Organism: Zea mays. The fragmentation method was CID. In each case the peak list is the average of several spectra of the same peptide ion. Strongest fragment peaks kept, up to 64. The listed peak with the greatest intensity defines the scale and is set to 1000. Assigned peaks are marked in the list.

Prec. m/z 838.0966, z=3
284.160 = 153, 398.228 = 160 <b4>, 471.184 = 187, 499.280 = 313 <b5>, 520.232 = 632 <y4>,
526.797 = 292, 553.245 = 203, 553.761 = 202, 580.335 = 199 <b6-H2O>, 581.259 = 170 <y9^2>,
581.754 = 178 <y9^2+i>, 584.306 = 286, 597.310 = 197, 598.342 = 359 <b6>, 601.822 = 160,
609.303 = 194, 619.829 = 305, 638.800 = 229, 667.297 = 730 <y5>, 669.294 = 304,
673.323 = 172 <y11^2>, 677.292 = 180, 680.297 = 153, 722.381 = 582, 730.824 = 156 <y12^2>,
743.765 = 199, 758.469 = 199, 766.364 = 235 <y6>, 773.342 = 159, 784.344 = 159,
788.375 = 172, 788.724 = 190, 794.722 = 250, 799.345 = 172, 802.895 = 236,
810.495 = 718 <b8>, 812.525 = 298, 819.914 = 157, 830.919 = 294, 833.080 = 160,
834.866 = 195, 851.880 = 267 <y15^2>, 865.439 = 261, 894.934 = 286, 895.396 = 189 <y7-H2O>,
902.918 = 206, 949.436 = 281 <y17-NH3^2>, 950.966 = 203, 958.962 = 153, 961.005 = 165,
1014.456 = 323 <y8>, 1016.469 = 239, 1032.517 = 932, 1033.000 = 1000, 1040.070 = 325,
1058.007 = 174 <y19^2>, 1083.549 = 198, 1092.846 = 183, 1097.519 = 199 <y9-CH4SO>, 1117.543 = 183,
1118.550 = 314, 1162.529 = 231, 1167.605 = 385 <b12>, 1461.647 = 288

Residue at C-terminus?
That is arginine (R).

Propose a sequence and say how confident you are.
{"IQGVTVLVGNADALFTM[+15.9949]VFETDR": "firm"}

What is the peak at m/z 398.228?
The signal at m/z 398.228 is annotated b4: the first 4 residues (IQGV), charge 1+.

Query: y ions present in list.
y4, y5, y6, y8, y9, y11, y12, y15 and y19.